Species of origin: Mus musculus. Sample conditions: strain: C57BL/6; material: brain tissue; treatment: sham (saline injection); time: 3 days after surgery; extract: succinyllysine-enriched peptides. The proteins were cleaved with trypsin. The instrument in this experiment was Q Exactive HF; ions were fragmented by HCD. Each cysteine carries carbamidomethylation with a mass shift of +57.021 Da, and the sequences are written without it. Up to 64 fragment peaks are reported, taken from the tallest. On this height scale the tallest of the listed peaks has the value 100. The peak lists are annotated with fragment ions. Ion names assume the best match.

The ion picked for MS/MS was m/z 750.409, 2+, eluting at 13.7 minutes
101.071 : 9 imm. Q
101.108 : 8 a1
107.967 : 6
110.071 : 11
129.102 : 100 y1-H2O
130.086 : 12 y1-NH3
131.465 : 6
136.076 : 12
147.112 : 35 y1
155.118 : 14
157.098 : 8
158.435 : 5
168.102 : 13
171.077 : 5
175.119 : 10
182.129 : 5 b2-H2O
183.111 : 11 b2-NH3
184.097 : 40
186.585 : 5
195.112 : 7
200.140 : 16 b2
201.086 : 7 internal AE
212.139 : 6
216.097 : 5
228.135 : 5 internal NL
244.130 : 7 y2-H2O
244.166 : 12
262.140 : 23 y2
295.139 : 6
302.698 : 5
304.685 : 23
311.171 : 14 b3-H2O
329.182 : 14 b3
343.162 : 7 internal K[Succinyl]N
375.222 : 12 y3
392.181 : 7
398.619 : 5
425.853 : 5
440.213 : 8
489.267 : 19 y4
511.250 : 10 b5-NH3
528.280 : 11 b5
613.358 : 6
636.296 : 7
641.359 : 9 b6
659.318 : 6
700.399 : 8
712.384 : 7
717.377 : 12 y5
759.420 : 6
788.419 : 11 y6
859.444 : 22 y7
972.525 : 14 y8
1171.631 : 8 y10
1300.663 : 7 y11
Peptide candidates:
* KAEAQIAAK[Succinyl]NLDK (prob. 0.99)
Mods: succinylation on K9
Chemical formula: C64H110N18O23
Protein match: Aspartate aminotransferase, mitochondrial (Got2, P05202)